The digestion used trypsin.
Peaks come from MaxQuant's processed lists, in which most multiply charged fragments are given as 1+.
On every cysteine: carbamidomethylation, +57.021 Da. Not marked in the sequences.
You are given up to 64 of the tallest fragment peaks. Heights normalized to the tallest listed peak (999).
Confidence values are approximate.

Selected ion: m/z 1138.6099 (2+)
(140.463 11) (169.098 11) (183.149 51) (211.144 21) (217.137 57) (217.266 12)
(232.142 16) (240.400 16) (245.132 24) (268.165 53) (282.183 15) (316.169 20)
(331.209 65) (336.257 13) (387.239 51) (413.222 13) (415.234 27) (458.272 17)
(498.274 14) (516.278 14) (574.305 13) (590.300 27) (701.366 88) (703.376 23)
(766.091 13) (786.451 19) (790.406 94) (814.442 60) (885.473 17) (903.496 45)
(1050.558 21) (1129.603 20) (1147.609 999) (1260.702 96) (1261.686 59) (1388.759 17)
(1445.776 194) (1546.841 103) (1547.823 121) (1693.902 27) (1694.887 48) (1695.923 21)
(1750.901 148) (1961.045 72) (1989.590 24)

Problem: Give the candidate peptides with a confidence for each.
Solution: MLAPLGFTGQIPFLSLGSDVGR, probability 0.99

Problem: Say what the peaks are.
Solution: {"y2": 232.142, "y3": 331.209, "y6": 590.300, "y7": 703.376, "y8": 790.406, "y9": 903.496, "y10": 1050.558, "y11": 1147.609, "y11++": 574.305, "y12": 1260.702, "y13": 1388.759, "y14": 1445.776, "y15": 1546.841, "y16": 1693.902, "y17": 1750.901, "y19": 1961.045, "b2": 245.132, "b3": 316.169, "b4": 413.222, "b11": 1129.603, "y9-H2O": 885.473, "a2": 217.137, "internal AP": 169.098, "internal PL-CO": 183.149, "internal PL": 211.144, "internal PLG": 268.165, "internal LAP": 282.183, "internal PLGF": 415.234, "internal PLGFT": 516.278}